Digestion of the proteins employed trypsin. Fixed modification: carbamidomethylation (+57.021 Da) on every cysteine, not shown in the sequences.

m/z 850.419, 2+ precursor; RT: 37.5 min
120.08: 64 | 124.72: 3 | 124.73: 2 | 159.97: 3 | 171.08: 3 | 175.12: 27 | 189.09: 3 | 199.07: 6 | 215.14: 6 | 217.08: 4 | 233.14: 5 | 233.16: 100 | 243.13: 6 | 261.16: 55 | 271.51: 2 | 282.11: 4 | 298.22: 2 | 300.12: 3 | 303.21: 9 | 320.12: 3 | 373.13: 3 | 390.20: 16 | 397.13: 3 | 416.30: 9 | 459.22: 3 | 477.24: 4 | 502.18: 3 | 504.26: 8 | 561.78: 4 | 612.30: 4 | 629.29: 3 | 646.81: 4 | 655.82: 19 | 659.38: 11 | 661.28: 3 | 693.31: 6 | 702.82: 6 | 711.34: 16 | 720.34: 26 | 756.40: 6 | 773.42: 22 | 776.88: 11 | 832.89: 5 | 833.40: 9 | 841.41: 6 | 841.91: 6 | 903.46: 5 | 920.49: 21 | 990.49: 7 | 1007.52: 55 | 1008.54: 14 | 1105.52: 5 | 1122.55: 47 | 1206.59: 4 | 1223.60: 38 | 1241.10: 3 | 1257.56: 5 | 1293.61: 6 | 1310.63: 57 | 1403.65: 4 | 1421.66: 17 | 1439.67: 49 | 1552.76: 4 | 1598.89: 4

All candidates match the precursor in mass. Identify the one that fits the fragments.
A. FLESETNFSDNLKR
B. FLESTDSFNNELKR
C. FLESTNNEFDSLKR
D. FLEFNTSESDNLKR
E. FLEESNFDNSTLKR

The answer is B. Matched b and y ions stand at 14 for A, 21 for B, 16 for C, 11 for D and 11 for E.

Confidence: very strong
Assignments:
mz,ion
175.12,y1+
303.21,y2+
416.30,y3+
659.38,y5+
773.42,y6+
920.49,y7+
1007.52,y8+
504.26,y8++
1122.55,y9+
561.78,y9++
1223.60,y10+
612.30,y10++
1310.63,y11+
655.82,y11++
1439.67,y12+
720.34,y12++
1552.76,y13+
776.88,y13++
261.16,b2+
390.20,b3+
693.31,b6+
756.40,y6-NH3+
903.46,y7-NH3+
990.49,y8-NH3+
1105.52,y9-NH3+
1293.61,y11-NH3+
646.81,y11-H2O++
1421.66,y12-H2O+
711.34,y12-H2O++
459.22,b4-H2O+
233.16,a2+
841.41,parent-H2O++
841.91,parent-NH3++
171.08,int ST-H2O
189.09,int ST
199.07,int ES-H2O
215.14,int LE-CO
217.08,int ES
243.13,int LE
120.08,imm. F